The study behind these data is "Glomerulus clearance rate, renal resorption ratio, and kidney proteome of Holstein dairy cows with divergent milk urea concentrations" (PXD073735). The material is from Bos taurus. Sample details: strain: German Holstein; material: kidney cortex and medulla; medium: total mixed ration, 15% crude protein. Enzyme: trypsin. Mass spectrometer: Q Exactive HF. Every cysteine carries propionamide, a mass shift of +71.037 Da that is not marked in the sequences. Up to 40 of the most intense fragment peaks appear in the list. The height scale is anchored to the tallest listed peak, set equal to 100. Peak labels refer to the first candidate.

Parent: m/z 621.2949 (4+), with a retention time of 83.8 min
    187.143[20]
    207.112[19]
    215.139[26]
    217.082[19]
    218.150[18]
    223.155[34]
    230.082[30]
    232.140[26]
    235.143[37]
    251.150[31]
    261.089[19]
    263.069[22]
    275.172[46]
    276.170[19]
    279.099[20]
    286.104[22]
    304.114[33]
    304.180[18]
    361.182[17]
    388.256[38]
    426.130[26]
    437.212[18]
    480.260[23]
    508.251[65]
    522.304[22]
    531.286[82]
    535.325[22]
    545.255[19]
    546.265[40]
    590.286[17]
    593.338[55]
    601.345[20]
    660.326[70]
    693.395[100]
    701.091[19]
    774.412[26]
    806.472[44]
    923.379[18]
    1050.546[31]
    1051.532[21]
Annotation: y7+ 693.40; y3+ 275.17; y8+ 806.47; y4+ 388.26; b3+ 304.11; y10+ 1050.55; YM(ox)D internal 426.13; y5+ 535.33; b3-H2O+ 286.10; b5+ 545.26; y2+ 218.15; y11-H2O++ 590.29
Interpretation: SDTIQTDYVVYM(ox)DELASFIGAK (fairly high)
Modifications: oxidation on M12
Chemical formula: C110H168N24O39S
Calculated monoisotopic mass: 2481.1621 Da
Precursor mass error: -4.7 ppm
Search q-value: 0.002
Order taken from the database: S1-T3, I4-Q5, T6-M12, D13-E14, A16-S17, A21-K22